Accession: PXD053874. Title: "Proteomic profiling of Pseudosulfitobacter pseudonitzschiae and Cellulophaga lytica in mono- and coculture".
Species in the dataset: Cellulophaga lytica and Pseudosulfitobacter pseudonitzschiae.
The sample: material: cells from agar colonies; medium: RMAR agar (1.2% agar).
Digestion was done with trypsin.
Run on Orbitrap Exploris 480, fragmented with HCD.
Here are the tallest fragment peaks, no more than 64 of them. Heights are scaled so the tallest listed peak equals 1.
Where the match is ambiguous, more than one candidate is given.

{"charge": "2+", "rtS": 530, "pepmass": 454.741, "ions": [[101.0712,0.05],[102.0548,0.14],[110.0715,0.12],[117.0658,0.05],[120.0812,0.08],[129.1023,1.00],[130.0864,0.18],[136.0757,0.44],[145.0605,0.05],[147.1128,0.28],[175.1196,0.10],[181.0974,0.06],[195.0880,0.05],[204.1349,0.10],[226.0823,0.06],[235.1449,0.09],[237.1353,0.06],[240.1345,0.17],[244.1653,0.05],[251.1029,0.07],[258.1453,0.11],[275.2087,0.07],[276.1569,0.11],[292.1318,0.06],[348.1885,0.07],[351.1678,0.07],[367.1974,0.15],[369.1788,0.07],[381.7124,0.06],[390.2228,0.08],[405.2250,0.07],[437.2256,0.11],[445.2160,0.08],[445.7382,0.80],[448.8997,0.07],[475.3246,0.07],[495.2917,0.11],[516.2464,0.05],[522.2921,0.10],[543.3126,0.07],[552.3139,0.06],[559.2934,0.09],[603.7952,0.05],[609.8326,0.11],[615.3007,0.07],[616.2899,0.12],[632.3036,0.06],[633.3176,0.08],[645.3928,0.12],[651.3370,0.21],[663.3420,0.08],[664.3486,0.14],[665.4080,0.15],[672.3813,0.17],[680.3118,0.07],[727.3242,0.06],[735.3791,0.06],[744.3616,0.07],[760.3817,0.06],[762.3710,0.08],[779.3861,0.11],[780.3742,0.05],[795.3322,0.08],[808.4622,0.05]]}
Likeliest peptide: EKEFVEK
P(correct): 0.95
Modified residues: none; Molecular formula: C41H65N9O14; Monoisotopic mass: 907.4651 Da; Intensity explained: 49%; Bond coverage: 5 of 6; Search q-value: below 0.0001; Protein: DUF695 domain-containing protein (Celly_1455, F0RIF1); Position in protein: 211-217; Measured neutral mass: 907.467 Da; Order taken from the database: F4-V5
What each peak is: y1 = 147.11, y2 = 276.16, y4 = 522.29, y5 = 651.34, y6++ = 390.22, b2 = 258.15, b5 = 633.32, b6 = 762.37, y1-H2O = 129.10, y1-NH3 = 130.09, y6-NH3++ = 381.71, b2-H2O = 240.13, b3-H2O = 369.18, b4-H2O = 516.25, b5-NH3 = 616.29, b6-H2O = 744.36, a1 = 102.05, precursor-H2O++ = 445.74, imm F = 120.08